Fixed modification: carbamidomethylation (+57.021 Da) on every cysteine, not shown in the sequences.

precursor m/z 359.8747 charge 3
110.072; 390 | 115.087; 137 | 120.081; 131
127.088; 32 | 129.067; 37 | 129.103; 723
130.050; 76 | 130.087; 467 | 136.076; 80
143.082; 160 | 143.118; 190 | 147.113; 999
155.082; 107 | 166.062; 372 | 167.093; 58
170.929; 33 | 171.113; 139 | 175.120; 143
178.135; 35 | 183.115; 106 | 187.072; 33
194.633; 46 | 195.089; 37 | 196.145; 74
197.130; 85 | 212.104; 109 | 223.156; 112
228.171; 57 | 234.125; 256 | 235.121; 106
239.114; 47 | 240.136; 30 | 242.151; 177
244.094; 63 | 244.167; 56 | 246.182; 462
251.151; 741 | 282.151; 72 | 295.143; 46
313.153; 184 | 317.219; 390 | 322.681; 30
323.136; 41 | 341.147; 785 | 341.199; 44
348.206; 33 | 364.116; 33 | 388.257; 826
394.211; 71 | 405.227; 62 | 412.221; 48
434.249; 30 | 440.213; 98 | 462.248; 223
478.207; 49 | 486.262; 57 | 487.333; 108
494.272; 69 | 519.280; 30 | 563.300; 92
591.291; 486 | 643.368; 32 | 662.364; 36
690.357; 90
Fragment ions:
- Imm-H, 110.072
- AA-CO internal, 115.087
- PG-CO internal, 127.088
- y1-H2O, 129.103
- y1-NH3, 130.087
- AA internal, 143.082
- VA-CO internal, 143.118
- y1, 147.113
- PG internal, 155.082
- VA internal, 171.113
- GE internal, 187.072
- y4++, 194.633
- PGG internal, 212.104
- a2, 223.156
- y2-H2O, 228.171
- HP internal, 235.121
- VAA internal, 242.151
- GGE internal, 244.094
- y5++, 244.167
- y2, 246.182
- b2, 251.151
- y3, 317.219
- PGGE internal, 341.147
- b3, 348.206
- y4, 388.257
- b4, 405.227
- PGGEV internal, 440.213
- b5, 462.248
- a6, 563.300
- b6, 591.291
- a7, 662.364
- b7, 690.357
Suggested sequence: IHPGGEVAAVK (prob. 99%)
PTMs: none; Error: +4.1 ppm; Intensity explained: 77%; Backbone bonds with an ion: 9 of 10; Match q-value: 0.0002; From protein: Major facilitator superfamily domain-containing protein 10 (MFSD10, Q14728); Residues: 330-340; Precursor neutral mass: 1076.602 Da; Order not fixed by the main ion series: I1-H2

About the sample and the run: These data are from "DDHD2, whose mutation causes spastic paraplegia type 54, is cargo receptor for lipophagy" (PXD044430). organism=Homo sapiens. Experimental condition: strain: 293T; material: cell lysate; genotype: FLAG-DDHD2 overexpression; treatment: oleic acid; extract: anti-FLAG immunoprecipitation. enzyme=trypsin. Acquired on Orbitrap Fusion Lumos with HCD.